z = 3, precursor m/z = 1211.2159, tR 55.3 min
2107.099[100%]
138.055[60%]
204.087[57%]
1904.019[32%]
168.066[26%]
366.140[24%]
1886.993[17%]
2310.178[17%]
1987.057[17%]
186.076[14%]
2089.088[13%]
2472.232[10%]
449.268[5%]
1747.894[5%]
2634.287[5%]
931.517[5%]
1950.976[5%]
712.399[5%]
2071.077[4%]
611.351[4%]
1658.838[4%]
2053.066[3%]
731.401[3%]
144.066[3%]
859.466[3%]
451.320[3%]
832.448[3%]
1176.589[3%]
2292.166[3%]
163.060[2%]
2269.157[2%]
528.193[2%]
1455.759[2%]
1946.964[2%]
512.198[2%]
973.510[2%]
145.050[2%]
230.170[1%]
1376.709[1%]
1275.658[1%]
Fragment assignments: {"451.320": "y1", "611.351": "y2", "712.399": "y3", "859.466": "y4", "973.510": "y5", "1455.759": "y10", "449.268": "b2", "731.401": "b5", "832.448": "b6", "931.517": "b7", "1275.658": "b10-H2O", "138.055": "ox HexNAc fragment", "144.066": "ox HexNAc fragment", "168.066": "ox HexNAc-2H2O", "186.076": "ox HexNAc-H2O", "204.087": "ox HexNAc", "366.140": "ox HexHexNAc", "512.198": "ox HexHexNAcFuc", "528.193": "ox Hex2HexNAc", "1904.019": "Y0", "2107.099": "Y1", "2310.178": "Y2", "2472.232": "Y3", "2634.287": "Y4"}
Peptide matches:
  [+304.2071]-GSPGQTVN[+1727.6130]FTC[+57.0215]K[+304.2071] - 90%
Modified residues: a TMTpro tag on the N-terminus, an N-glycan of composition HexNAc3Hex6Fuc1 on N8, carbamidomethylation on C11 and a TMTpro tag on K12; Precursor error: +0.3 ppm; Bonds covered: 8 of 11; Precursor neutral mass: 3630.626 Da; Residues whose order the peaks leave open: G1-S2, P3-Q5

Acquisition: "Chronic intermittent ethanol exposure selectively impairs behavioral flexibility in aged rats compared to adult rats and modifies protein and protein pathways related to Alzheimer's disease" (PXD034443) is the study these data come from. Organism: Rattus norvegicus. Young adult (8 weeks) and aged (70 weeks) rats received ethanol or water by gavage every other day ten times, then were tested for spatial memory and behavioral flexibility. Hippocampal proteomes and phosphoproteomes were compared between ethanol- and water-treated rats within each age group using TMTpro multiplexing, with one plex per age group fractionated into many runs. The sample: material: hippocampus; time: young adult (8 weeks old at start); tmt mix: ethanol gavage and water gavage rats; fraction: 4. The enzyme used for digestion was trypsin. What were the spectra measured on? Q Exactive HF.